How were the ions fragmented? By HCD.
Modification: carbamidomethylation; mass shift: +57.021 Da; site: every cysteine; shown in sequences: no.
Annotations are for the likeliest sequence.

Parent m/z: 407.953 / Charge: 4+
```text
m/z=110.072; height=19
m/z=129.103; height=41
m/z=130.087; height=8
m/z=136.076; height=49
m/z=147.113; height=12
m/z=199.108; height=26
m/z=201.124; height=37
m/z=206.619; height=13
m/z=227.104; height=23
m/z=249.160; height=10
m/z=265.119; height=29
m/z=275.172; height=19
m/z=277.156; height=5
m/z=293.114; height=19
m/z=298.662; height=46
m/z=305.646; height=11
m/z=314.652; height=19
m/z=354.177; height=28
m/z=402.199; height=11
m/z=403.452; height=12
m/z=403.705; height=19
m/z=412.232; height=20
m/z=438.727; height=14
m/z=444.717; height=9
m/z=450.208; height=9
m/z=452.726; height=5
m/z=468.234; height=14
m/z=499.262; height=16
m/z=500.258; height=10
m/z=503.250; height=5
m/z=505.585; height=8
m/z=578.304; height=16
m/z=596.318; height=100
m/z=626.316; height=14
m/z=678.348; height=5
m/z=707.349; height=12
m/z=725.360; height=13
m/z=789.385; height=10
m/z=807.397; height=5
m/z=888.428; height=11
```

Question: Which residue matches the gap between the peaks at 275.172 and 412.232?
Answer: The spacing of 137.060 matches histidine (H), whose residue mass is 137.059.

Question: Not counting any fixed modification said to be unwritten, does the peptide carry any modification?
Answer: None to report.

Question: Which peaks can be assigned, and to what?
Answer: 110.072 (H immonium), 129.103 (y1-H2O), 130.087 (y1-NH3), 136.076 (Y immonium), 147.113 (y1), 199.108 (a2), 201.124 (y2-NH3), 206.619 (y4^2+), 227.104 (b2), 249.160 (int. LY-CO), 265.119 (int. YE-CO), 275.172 (y3), 277.156 (int. LY), 293.114 (int. YE), 298.662 (y6^2+), 305.646 (b6-H2O^2+), 314.652 (b6^2+), 354.177 (y7-H2O^2+), 402.199 (int. TGKD), 403.452 (parent-H2O^4+), 403.705 (parent-H2O^4+ 13C), 412.232 (y4), 444.717 (y8^2+), 450.208 (int. PSHGA), 452.726 (b8^2+), 468.234 (y13^3+), 499.262 (y5), 503.250 (int. LYEP), 578.304 (y6-H2O), 596.318 (y6), 707.349 (y7-H2O), 725.360 (y7), 888.428 (y8)

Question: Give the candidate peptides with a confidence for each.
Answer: PETGKDLYEPSHGAK
Probability correct: 99%

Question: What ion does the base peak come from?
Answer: Assignment for m/z 596.318: y6, i.e. the last 6 residues (PSHGAK), charge 1+.